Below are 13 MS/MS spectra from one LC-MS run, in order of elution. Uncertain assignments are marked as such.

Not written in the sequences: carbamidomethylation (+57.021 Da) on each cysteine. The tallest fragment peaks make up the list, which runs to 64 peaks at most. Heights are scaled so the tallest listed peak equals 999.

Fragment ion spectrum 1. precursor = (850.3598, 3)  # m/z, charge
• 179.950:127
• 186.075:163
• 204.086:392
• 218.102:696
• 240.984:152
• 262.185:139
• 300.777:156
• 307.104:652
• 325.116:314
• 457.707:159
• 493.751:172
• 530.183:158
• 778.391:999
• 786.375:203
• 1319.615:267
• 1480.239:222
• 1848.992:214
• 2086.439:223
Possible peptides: no confident match

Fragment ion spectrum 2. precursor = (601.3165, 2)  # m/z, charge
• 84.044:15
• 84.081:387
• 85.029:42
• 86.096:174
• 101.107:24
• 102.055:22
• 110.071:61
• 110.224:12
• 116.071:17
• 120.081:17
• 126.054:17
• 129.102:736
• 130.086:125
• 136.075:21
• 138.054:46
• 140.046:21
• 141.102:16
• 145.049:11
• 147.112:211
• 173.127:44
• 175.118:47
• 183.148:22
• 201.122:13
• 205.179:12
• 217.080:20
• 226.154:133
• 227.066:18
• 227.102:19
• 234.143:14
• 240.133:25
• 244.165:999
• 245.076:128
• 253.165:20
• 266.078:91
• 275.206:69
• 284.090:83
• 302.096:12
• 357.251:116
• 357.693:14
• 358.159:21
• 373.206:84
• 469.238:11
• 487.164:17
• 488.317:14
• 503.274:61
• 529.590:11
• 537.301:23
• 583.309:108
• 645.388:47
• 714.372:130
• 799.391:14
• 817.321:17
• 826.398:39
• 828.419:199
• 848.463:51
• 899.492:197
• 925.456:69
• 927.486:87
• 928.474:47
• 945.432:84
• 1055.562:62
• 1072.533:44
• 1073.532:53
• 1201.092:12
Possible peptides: unidentified

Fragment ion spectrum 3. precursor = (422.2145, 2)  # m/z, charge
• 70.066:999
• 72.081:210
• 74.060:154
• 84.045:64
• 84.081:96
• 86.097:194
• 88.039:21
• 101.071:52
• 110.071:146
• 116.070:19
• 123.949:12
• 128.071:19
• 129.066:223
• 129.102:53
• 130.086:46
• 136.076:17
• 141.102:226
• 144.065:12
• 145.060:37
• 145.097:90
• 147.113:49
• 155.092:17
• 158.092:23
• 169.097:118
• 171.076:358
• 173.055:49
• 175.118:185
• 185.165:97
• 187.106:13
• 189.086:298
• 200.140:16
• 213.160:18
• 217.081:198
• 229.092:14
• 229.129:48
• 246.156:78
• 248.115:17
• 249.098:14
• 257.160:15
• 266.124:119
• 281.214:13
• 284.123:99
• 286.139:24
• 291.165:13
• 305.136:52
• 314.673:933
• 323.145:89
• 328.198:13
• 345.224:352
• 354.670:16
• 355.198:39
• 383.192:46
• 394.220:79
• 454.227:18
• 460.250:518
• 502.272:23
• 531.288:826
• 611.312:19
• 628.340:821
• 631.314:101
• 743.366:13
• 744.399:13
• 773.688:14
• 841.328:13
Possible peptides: not identified
Part of the spectrum fits: TDPADVAR, charge 2, m/z 422.71; its peaks: y1 (175.118), b2 (217.081), y2 (246.156), y3 (345.224), y4 (460.250), y5 (531.288), y6 (628.340), y7 (743.366)

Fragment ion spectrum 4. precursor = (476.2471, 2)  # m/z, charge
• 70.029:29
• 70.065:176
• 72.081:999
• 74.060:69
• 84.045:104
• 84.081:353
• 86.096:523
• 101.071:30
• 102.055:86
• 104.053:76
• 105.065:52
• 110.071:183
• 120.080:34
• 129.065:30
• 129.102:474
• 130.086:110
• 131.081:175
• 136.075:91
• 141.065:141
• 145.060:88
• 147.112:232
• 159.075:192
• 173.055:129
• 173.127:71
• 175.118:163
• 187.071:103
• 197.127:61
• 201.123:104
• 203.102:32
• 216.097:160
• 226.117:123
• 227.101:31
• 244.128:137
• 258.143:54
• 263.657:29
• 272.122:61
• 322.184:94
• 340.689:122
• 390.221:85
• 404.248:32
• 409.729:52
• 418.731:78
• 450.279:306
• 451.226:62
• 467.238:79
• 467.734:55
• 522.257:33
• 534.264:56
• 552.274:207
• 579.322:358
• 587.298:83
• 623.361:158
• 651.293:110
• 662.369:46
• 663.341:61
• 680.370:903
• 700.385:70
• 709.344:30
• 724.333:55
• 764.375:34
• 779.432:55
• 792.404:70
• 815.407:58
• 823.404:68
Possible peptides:
  EAATEKFR (confidence 0.80)
Fragment ions: Imm-T (74.060), Imm-E-H2O (84.045), Imm-K-NH3 (84.081), a1 (102.055), Imm-F (120.080), y1 (175.118), a3 (244.128), b3 (272.122), y2 (322.184), y5++ (340.689), y3 (450.279), precursor-H2O++ (467.238), precursor-NH3++ (467.734), y4 (579.322), y5-NH3 (663.341), y5 (680.370)

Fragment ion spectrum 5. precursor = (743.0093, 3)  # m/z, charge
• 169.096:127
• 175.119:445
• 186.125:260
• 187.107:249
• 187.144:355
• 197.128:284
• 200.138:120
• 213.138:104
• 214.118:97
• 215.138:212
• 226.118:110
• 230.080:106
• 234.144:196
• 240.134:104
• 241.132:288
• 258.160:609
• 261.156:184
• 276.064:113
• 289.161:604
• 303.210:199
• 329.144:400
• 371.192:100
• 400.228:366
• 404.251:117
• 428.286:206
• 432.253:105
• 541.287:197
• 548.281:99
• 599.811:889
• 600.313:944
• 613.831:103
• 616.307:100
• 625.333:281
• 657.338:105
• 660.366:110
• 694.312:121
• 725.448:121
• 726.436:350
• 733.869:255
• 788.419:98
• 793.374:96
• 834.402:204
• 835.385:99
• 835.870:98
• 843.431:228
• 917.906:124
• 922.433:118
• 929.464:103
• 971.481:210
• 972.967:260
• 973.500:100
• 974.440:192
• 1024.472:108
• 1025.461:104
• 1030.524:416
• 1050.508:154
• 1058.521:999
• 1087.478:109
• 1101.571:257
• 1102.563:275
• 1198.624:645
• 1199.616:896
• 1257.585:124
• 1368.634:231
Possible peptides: not identified

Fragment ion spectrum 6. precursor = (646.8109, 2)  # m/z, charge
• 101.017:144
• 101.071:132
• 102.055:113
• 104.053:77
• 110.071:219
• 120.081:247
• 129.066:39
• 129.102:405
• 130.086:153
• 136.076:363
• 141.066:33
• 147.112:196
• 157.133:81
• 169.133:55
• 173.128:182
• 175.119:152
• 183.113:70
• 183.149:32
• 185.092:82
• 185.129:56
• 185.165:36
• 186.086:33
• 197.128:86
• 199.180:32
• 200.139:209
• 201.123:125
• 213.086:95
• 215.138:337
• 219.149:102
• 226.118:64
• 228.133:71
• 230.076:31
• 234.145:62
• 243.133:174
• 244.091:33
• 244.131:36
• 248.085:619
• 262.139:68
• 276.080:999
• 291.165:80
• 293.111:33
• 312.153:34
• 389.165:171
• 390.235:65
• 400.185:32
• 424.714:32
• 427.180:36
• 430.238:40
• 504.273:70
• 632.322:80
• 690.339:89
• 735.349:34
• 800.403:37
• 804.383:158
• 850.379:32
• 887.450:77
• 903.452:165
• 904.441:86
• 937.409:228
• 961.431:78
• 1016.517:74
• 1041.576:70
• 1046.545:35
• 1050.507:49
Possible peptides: unassigned

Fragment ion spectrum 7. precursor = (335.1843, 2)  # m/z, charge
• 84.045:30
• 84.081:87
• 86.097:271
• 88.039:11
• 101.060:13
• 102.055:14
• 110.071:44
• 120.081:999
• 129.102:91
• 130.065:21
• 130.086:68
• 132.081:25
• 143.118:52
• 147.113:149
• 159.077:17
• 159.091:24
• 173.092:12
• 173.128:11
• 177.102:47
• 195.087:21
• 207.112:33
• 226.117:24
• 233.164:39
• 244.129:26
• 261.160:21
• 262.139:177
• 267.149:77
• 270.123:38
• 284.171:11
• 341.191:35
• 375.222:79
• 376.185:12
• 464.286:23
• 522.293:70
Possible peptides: unassigned

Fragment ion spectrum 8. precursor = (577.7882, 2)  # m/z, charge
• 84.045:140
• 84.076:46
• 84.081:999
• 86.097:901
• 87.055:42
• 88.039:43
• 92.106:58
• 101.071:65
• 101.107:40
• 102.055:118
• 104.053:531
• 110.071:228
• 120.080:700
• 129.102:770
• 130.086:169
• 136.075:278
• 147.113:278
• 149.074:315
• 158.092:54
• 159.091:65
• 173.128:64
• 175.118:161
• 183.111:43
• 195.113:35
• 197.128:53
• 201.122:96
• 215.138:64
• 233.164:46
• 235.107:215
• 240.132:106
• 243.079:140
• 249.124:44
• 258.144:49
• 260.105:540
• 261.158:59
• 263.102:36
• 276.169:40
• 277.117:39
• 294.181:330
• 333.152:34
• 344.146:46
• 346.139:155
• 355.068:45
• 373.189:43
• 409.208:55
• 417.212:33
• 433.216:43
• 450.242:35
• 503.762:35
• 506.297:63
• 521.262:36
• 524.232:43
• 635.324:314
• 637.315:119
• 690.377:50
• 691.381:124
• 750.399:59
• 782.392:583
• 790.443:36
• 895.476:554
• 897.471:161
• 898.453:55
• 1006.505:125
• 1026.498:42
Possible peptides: no peptide assigned

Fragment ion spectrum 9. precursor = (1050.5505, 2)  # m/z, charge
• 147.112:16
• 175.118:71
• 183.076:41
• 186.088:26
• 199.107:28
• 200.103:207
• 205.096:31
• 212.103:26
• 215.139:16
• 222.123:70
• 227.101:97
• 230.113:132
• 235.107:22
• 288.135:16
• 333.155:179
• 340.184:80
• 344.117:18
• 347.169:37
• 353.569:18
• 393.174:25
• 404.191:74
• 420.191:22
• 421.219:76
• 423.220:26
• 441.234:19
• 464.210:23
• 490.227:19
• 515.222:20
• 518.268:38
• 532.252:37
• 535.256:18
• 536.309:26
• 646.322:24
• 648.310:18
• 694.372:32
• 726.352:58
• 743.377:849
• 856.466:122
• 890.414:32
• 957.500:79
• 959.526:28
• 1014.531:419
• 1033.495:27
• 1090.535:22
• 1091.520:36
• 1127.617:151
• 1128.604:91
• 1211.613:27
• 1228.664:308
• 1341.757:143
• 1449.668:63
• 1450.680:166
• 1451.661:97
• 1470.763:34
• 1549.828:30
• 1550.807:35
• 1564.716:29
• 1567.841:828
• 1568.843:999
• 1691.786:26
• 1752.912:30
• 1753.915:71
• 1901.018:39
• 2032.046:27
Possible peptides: not identified

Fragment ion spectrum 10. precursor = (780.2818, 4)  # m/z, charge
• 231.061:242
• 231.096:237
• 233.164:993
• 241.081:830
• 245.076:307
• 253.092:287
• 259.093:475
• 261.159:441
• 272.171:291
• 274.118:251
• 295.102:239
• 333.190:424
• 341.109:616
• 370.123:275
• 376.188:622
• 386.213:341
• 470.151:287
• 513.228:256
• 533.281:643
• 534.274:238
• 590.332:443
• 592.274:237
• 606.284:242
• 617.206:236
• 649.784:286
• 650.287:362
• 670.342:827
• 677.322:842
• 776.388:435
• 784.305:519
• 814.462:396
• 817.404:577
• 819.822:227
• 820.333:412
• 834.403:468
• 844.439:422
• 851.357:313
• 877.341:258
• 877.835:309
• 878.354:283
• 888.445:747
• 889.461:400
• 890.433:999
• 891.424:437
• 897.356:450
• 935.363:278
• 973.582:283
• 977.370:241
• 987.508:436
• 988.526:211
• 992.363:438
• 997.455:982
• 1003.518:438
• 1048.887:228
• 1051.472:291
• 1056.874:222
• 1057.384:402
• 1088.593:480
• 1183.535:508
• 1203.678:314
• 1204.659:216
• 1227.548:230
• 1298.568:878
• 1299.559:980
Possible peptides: no reliable match

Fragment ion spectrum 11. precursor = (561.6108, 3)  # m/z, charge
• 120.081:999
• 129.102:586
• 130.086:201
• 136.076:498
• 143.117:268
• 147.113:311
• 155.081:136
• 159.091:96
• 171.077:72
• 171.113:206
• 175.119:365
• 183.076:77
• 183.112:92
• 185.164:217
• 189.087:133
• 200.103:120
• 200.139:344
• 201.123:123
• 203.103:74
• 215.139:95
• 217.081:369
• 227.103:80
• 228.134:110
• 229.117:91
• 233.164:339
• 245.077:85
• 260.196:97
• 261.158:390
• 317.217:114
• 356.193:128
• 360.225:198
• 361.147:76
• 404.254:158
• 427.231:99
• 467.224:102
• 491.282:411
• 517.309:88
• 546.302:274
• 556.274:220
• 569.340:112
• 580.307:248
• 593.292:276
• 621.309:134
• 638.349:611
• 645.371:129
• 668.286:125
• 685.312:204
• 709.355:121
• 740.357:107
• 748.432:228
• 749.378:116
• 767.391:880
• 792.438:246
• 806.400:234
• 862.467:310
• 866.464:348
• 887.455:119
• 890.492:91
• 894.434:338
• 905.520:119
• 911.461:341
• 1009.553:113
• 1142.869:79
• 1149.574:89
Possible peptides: unidentified

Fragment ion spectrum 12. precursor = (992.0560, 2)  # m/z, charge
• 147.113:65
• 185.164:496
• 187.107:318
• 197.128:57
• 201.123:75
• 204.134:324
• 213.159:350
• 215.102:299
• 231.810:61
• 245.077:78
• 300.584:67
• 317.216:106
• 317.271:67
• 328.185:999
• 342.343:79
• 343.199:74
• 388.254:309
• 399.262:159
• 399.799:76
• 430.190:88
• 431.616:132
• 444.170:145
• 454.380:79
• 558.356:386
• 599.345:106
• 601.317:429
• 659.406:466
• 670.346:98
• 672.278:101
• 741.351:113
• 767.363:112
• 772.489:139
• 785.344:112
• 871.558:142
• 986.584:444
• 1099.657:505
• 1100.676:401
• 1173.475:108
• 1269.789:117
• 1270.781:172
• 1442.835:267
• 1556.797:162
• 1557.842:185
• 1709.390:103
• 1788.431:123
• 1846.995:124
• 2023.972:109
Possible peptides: unidentified

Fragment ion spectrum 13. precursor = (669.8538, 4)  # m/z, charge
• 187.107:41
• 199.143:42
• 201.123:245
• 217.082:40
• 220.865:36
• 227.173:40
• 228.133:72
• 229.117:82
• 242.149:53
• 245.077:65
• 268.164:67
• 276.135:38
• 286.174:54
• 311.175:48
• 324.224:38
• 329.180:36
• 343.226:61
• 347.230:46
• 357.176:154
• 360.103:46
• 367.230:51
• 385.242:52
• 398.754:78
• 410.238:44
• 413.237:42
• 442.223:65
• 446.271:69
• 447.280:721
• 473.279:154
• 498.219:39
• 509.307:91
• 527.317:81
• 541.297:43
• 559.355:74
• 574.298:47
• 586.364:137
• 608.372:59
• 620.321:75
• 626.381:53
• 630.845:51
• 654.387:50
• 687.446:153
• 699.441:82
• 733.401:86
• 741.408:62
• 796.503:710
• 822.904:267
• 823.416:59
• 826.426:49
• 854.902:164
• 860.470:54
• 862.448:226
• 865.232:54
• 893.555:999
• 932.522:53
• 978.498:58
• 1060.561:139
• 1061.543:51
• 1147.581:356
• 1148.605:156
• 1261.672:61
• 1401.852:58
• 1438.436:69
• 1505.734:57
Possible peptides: no confident match
Part of the spectrum fits: VVSVIGAVVDVQFDEDLPPILNALR, charge 4, m/z 670.38; its peaks: b2 (199.143), b3 (286.174), b4 (385.242), y5 (586.364), y7 (796.503), y8 (893.555)

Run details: Taxon: Mytilus edulis. Experimental condition: material: digestive gland mitochondria; extract: phosphoprotein enrichment; treatment: hypoxia-reoxygenation (10 min anoxia, 15 min reoxygenation). The sample was digested using trypsin. What were the spectra measured on? Q Exactive.